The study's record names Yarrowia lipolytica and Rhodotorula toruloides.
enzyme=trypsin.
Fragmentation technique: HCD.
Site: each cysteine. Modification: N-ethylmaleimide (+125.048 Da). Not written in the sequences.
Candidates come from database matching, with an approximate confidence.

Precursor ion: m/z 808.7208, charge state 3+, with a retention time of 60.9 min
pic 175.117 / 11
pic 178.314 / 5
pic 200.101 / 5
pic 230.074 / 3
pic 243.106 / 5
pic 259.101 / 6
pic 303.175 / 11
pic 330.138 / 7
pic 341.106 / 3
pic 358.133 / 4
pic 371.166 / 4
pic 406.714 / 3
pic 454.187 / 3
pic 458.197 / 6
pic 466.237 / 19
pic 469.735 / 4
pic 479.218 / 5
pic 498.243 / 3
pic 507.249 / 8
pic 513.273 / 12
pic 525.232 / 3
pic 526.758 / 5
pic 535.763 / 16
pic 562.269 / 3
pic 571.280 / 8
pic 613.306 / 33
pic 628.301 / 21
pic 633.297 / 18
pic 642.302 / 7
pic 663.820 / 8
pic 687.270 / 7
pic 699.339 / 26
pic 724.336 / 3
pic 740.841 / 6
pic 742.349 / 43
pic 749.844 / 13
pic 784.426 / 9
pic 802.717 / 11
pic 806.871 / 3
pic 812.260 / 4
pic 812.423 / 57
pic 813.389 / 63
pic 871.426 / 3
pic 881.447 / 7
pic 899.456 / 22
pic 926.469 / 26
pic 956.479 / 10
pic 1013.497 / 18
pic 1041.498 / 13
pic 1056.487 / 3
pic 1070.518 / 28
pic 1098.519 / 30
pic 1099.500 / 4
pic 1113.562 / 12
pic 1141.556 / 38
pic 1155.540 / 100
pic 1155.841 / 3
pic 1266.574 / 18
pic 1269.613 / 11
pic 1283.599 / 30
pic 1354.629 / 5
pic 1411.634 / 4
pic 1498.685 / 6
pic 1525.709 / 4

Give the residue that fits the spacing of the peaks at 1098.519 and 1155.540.
Difference 57.021, in line with glycine (G) (residue mass 57.021).

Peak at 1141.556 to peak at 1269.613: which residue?
Delta = 128.057; match: glutamine (Q) (residue mass 128.059).

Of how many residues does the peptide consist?
Number of residues: 23.

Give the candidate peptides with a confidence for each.
* NREIDALSGGGAQGGDLAEFYQR, almost certain, 99%

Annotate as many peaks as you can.
- 175.117: y1
- 200.101: internal-AQ
- 230.074: internal-GGD
- 243.106: internal-QGG
- 259.101: internal-SGGG
- 303.175: y2
- 358.133: internal-QGGD
- 406.714: b7++
- 466.237: y3
- 469.735: b9-H2O++
- 498.243: b10-H2O++
- 507.249: b10++
- 513.273: b4
- 526.758: b11-H2O++
- 535.763: b11++
- 562.269: b12-H2O++
- 571.280: b12++
- 613.306: y4
- 628.301: b5
- 633.297: y11-H2O++
- 642.302: y11++
- 663.820: b14++
- 699.339: b6
- 724.336: y5-H2O
- 740.841: b16-H2O++
- 742.349: y5
- 749.844: b16++
- 784.426: a7
- 802.717: parent-H2O+++
- 806.871: y16++
- 812.423: b7
- 813.389: y6
- 881.447: b8-H2O
- 899.456: b8
- 926.469: y7
- 956.479: b9
- 1013.497: b10
- 1041.498: y8
- 1070.518: b11
- 1098.519: y9
- 1113.562: a12
- 1141.556: b12
- 1155.540: y10
- 1266.574: y11-NH3
- 1269.613: b13
- 1283.599: y11
- 1354.629: y12
- 1498.685: b16
- 1525.709: y15

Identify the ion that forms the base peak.
The peak at m/z 1155.540 is y10: the last 10 residues (GGDLAEFYQR), charge 1+.

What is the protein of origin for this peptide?
RHTO0S07e08196g1_1 (RHTO0S_07e08196g, A0A061B0T4, Rhodotorula toruloides), residues 73 to 95 (other genes whose proteins hold it: 2).